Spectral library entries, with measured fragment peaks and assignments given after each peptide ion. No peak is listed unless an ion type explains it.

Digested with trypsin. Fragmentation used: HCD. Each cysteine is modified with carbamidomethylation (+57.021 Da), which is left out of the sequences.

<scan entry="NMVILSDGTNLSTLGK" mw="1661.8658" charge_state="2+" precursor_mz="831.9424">
<MZ>185.166 199.181 204.135 213.160 216.099 218.096 227.176 228.135 246.091 317.164 317.218 328.134 345.160 418.266 458.245 505.298 618.387 732.424 890.496 1005.521 1092.555 1205.637 1318.730 1417.785</MZ>
<h>6.1 29.5 12.3 5.7 7.8 44.9 14.2 6.8 76.0 5.2 4.4 7.9 100.0 9.1 19.8 13.8 5.1 7.8 15.7 14.3 42.9 40.9 28.8 7.3</h>
<label>"internal VI-CO" "internal IL-CO" "y2" "internal VI" "internal TN" "a2" "internal IL" "internal NL" "b2" "a3" "y3" "b3-NH3" "b3" "y4" "b4" "y5" "y6" "y7" "y9" "y10" "y11" "y12" "y13" "y14"</label>
</scan>
Estimated confidence: 0.99

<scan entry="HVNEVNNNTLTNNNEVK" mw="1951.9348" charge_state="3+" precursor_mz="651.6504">
<MZ>209.141 229.093 237.134 244.094 246.182 333.169 351.182 461.215 480.219 502.733 503.228 579.294 603.312 693.329 717.353 801.379 807.376 818.403 904.397 921.423 931.476 1022.462 1032.525</MZ>
<h>43.7 12.3 38.2 10.6 21.9 9.9 10.2 9.2 48.0 17.4 15.5 46.3 14.6 34.8 39.4 10.2 20.8 100.0 8.6 8.9 36.5 9.1 14.7</h>
<label>"a2" "internal NN" "b2" "internal NE" "y2" "b3-H2O" "b3" "b8 2+" "b4" "b9-H2O 2+" "b9-NH3 2+" "b5" "y5" "b6" "y6" "y7-NH3" "b7" "y7" "b8-NH3" "b8" "y8" "b9" "y9"</label>
</scan>
Estimated confidence: 0.90

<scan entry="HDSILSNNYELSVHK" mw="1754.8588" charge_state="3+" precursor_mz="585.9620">
<MZ>201.124 253.093 266.161 284.172 322.115 324.167 340.125 383.238 425.214 435.201 438.235 453.209 470.273 538.299 566.294 583.357 635.315 653.320 712.399 767.370 875.463 881.405</MZ>
<h>22.7 66.5 51.7 100.0 23.0 28.6 44.4 22.5 23.8 57.1 54.3 99.5 59.6 26.7 99.0 83.8 45.2 31.8 97.1 45.3 47.1 61.4</h>
<label>"internal SI" "b2" "y2-H2O" "y2" "b3-H2O" "internal SVH" "b3" "y3" "a4" "b4-H2O" "y7 2+" "b4" "y4" "a5" "b5" "y5" "b6-H2O" "b6" "y6" "b7" "y7" "b8"</label>
</scan>
Estimated confidence: 0.99

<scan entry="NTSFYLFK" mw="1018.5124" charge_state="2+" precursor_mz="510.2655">
<MZ>120.081 129.102 130.087 136.076 147.113 188.103 216.098 294.183 398.170 407.264 570.331 717.399 804.430</MZ>
<h>100.0 68.1 41.0 95.8 81.6 42.2 31.0 38.4 16.6 21.6 22.1 27.4 32.2</h>
<label>"F immonium" "y1-H2O" "y1-NH3" "Y immonium" "y1" "a2" "b2" "y2" "internal SFY" "y3" "y4" "y5" "y6"</label>
</scan>
Estimated confidence: 0.99